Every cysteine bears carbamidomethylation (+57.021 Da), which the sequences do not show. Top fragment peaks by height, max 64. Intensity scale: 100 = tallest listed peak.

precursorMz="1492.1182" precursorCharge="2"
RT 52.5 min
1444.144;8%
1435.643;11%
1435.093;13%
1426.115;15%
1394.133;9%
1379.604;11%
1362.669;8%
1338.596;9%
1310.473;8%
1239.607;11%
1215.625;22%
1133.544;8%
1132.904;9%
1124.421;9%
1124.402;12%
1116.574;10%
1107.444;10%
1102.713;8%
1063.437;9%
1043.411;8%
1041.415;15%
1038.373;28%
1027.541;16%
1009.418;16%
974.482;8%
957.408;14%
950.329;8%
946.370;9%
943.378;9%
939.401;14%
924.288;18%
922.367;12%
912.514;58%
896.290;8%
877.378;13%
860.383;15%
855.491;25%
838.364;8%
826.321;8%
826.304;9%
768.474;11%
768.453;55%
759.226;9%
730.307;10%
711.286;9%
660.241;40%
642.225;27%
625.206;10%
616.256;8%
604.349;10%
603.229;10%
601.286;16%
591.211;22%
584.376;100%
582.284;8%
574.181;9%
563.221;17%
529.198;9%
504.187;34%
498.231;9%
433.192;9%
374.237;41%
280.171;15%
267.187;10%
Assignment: M(+15.99)QNNSS(+79.97)PSIS(+79.97)PNTSFTSDGSPSPLGGIK 0.40; else M(+15.99)QNNSS(+79.97)PSISPNTS(+79.97)FTSDGSPSPLGGIK 0.20; else M(+15.99)QNNSS(+79.97)PSISPNT(+79.97)SFTSDGSPSPLGGIK 0.10; else another sequence or form 0.30
The site of the modification is ambiguous.
Peak annotations, assuming the first:
m/z 584.376: y6
m/z 912.514: y10
m/z 768.453: y8
m/z 374.237: y4
m/z 660.241: b6-H3PO4
m/z 504.187: b4
m/z 1038.373: b9-NH3
m/z 855.491: y9
m/z 1215.625: y13
m/z 591.211: b5
m/z 924.288: b8-H2O
m/z 563.221: a5
m/z 1027.541: y11
m/z 957.408: b9-H3PO4
m/z 1124.402: b10-H3PO4
m/z 574.181: b5-NH3
m/z 1362.669: y14

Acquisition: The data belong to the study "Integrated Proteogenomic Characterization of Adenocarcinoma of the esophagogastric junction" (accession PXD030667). The specimen is from Homo sapiens. Protein cleavage by trypsin. MS/MS acquired on autoflex.